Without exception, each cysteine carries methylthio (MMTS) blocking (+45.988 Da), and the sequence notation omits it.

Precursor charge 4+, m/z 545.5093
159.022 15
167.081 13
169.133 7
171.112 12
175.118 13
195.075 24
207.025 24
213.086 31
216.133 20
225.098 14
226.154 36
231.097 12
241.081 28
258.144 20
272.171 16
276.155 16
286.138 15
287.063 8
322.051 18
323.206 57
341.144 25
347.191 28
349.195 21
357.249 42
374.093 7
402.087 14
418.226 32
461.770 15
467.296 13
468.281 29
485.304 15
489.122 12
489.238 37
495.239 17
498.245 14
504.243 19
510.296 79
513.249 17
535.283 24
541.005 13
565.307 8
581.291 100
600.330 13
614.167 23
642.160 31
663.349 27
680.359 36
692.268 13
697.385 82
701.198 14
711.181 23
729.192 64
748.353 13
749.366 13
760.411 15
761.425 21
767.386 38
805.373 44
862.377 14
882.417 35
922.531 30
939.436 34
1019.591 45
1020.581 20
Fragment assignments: 231.097 a2+, 241.081 b2-H2O+, 286.138 internal SPT, 323.206 internal KPP, 341.144 internal PDQ, 349.195 y6++, 357.249 y3+, 374.093 internal CHS, 402.087 internal DCH, 461.770 y8++, 467.296 y4-H2O+, 468.281 y4-NH3+, 485.304 y4+, 489.122 internal DCHS, 510.296 y9++, 513.249 y18++++, 535.283 internal PPKPD, 541.005 parent-H2O++++, 600.330 y5+, 642.160 b5-H2O+, 680.359 y6-NH3+, 697.385 y6+, 729.192 b6-H2O+, 922.531 y8+, 1019.591 y9+
Putative peptide: EEDCHSPTSKPPKPDQPLK
ID confidence: 0.90
Modified residues: only the fixed ones; Chemical formula: C92H147N25O32S2; Share of listed intensity explained: 45%; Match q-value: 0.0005; From protein: Eukaryotic translation initiation factor 4B (EIF4B, P23588); Protein positions: 454-472; Protein's organism: Homo sapiens; Measured neutral mass: 2178.008 Da; Residues whose order the peaks leave open: E2-K10, P12-K13, P17-K19

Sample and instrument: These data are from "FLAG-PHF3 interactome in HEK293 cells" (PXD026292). The sample was obtained from Homo sapiens. Sample details: strain: HEK293T; material: cells (anti-FLAG immunoprecipitate); treatment: empty vector control; time: 48 h after transfection; extract: glycine eluate, trypsin digest. enzyme=trypsin. For these measurements the instrument was Q Exactive and fragmentation was done by HCD.